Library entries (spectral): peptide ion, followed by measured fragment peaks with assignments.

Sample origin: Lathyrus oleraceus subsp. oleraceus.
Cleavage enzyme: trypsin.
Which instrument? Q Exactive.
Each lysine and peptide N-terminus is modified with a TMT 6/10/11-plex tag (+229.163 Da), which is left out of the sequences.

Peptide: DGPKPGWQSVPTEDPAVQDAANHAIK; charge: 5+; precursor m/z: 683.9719
110.072	8	Imm-H
159.092	10	Imm-W
169.097	11	PA internal
171.113	8	AV internal
181.097	7	PT-H2O internal
199.107	8	PT internal
230.170	19	intact tag
253.248	24	?
255.255	25	?
257.261	22	?
259.267	17	?
284.124	6	DPA internal
345.197	11	b1
376.275	22	y1
443.177	18	PTED internal
489.359	24	y2
560.396	26	y3
697.454	16	y4
811.501	10	y5
828.535	23	a4
856.532	100	b4
882.536	7	y6
953.574	12	b5
1010.598	26	b6
1068.599	12	y8
1168.700	28	?
1179.633	12	?
1196.662	41	?
1213.710	5	?
1295.726	18	y10
1324.735	42	b8
1366.764	10	y11
1383.777	21	a9
1393.761	58	b9-H2O
1411.771	55	b9
1446.794	6	y12-NH3
1463.811	32	y12
1482.846	14	a10
1492.830	7	b10-H2O
1510.832	14	b10
Confidence: very high, 99%